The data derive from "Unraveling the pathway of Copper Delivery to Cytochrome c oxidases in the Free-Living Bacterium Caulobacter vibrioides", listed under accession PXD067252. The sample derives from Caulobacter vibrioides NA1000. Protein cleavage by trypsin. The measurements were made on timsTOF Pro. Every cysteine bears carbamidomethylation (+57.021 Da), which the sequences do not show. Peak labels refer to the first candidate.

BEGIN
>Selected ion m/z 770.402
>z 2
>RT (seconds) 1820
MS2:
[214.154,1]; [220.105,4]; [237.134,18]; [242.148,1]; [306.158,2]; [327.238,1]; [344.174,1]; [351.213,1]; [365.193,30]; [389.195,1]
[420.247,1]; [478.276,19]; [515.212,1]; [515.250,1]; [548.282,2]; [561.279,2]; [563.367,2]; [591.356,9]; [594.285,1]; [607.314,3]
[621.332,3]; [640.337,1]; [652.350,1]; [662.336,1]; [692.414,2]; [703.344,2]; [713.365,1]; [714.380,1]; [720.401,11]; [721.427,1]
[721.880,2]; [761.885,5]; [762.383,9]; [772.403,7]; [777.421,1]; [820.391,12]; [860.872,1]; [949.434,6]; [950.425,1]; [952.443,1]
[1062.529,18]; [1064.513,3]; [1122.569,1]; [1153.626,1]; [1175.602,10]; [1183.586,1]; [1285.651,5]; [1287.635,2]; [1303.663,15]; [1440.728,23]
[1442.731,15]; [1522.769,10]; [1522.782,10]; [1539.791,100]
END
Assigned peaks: 306.16 y2+ +MR, 548.28 y4+ +EI, 662.34 y5+ +N, 820.39 y7+ +GT, 949.43 y8+ +E, 1062.53 y9+ +L, 1175.60 y10+ +I, 1303.66 y11+ +Q, 652.35 y11++, 1440.73 y12+ +H, 237.13 b2+ +VH, 365.19 b3+ +Q, 478.28 b4+ +I, 591.36 b5+ +L, 720.40 b6+ +E, 777.42 b7+ +G, 561.28 b10++ +TNE, 1285.65 y11-H2O+, 563.37 a5+, 761.89 precursor-NH3++, 1539.79 precursor+, 214.15 int QI-CO, 242.15 int QI, 762.38 precursor-NH3++ 13C
Rank 1: VHQILEGTNEIMR
Certainty: 99%
Other contenders: -
Modified residues: none
Monoisotopic mass: 1538.7875 Da
Explained intensity: 78%
Backbone bonds with an ion: 11 of 12
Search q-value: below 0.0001
From protein: Acyl-CoA dehydrogenase, short-chain specific (CCNA_01412, A0A0H3C6G8)
Residues: 359-371
Precursor neutral mass: 1538.789 Da
Residues whose order the peaks leave open: M12-R13